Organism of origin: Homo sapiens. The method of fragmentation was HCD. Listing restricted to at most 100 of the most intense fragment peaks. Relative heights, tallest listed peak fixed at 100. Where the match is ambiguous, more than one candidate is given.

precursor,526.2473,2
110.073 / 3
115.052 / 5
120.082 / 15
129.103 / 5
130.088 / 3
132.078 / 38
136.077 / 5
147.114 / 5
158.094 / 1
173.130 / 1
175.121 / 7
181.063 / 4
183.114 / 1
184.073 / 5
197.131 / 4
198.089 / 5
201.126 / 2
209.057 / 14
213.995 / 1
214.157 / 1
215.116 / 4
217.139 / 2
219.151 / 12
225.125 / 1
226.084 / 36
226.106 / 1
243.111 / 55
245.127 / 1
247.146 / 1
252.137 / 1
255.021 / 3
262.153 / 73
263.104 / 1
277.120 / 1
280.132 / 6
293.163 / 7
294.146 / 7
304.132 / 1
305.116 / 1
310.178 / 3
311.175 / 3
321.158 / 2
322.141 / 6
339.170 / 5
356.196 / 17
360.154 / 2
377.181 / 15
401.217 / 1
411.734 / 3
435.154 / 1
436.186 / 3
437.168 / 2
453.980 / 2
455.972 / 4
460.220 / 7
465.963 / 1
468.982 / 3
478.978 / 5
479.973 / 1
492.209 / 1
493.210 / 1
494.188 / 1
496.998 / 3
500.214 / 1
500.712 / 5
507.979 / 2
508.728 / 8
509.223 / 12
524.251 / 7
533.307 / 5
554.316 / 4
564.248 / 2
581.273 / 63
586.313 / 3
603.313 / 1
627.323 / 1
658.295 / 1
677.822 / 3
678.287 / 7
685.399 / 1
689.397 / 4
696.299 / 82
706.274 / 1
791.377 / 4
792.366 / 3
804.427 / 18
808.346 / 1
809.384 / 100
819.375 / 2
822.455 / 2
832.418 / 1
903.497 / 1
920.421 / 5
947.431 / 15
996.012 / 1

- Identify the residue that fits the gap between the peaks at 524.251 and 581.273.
  The difference is 57.022, which corresponds to glycine (G), residue mass 57.021.

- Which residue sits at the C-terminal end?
  Arginine, written R.

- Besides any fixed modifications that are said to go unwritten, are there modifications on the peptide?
  Negative.

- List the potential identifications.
  NQLDGFDSR, almost certain

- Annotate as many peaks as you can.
  y1 at 175.12; y2 at 262.15; y3 at 377.18; y4 at 524.25; y5 at 581.27; y6 at 696.30; y7 at 809.38; b2 at 243.11; b3 at 356.20; y1-NH3 at 158.09; y2-NH3 at 245.13; y3-NH3 at 360.15; y5-NH3 at 564.25; y6-H2O at 678.29; y7-H2O at 791.38; y7-NH3 at 792.37; y8-NH3 at 920.42; y8-H2O++ at 460.22; b2-NH3 at 226.08; b3-NH3 at 339.17; b6-NH3 at 658.30; a2 at 215.12; internal FD at 263.10; internal DGFD at 435.15; F immonium at 120.08

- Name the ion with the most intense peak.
  It is y7 at m/z 809.384: the last 7 residues (LDGFDSR), charge 1+.

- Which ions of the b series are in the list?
  b2 and b3.

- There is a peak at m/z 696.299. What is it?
  m/z: 696.299 | Ion: y6 | Description: the last 6 residues (DGFDSR), charge 1+

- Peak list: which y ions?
  y1, y2, y3, y4, y5, y6 and y7.